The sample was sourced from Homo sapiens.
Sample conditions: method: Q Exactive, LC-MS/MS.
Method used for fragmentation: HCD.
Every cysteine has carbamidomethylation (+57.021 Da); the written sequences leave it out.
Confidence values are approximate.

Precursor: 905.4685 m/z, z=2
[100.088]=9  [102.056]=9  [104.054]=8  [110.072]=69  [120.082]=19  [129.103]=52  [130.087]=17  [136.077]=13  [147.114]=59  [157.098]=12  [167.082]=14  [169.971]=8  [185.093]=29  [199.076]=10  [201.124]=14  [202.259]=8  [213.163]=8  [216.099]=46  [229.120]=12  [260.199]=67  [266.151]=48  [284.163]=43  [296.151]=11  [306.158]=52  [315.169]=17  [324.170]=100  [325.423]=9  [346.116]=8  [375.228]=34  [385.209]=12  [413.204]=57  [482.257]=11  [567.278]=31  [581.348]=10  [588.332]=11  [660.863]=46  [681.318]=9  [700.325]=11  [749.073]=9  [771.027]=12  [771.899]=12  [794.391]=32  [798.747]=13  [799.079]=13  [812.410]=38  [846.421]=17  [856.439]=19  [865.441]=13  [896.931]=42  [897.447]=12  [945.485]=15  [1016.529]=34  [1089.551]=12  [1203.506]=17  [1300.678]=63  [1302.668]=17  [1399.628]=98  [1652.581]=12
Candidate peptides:
#1 VSHWGNIAVEENVDLK | very high, 99%
Elemental formula: C80H124N22O26
Theoretical neutral mass: 1808.9057 Da
Precursor error: +9.2 ppm
Explained intensity: 53%
Bonds covered: 12 of 15
Protein match: Dolichyl-diphosphooligosaccharide--protein glycosyltransferase subunit 1 (RPN1, P04843)
Protein positions: 236-251
Neutral mass: 1808.922 Da
Order taken from the database: V1-S2, N12-V13
Peak annotations:
[100.088]=9 [?]  [102.056]=9 [imm(E)]  [104.054]=8 [?]  [110.072]=69 [imm(H)]  [120.082]=19 [?]  [129.103]=52 [y1-H2O]  [130.087]=17 [y1-NH3]  [136.077]=13 [?]  [147.114]=59 [y1]  [157.098]=12 [?]  [167.082]=14 [?]  [169.971]=8 [?]  [185.093]=29 [?]  [199.076]=10 [?]  [201.124]=14 [VE-CO internal]  [202.259]=8 [?]  [213.163]=8 [?]  [216.099]=46 [?]  [229.120]=12 [VE internal]  [260.199]=67 [y2]  [266.151]=48 [?]  [284.163]=43 [?]  [296.151]=11 [?]  [306.158]=52 [b3-H2O]  [315.169]=17 [?]  [324.170]=100 [b3]  [325.423]=9 [?]  [346.116]=8 [?]  [375.228]=34 [y3]  [385.209]=12 [?]  [413.204]=57 [?]  [482.257]=11 [?]  [567.278]=31 [b5]  [581.348]=10 [?]  [588.332]=11 [y5]  [660.863]=46 [?]  [681.318]=9 [b6]  [700.325]=11 [?]  [749.073]=9 [?]  [771.027]=12 [?]  [771.899]=12 [?]  [794.391]=32 [b7]  [798.747]=13 [?]  [799.079]=13 [?]  [812.410]=38 [y14++]  [846.421]=17 [y7]  [856.439]=19 [?]  [865.441]=13 [b8]  [896.931]=42 [parent-NH3++]  [897.447]=12 [?]  [945.485]=15 [y8]  [1016.529]=34 [y9]  [1089.551]=12 [?]  [1203.506]=17 [?]  [1300.678]=63 [y12]  [1302.668]=17 [?]  [1399.628]=98 [?]  [1652.581]=12 [?]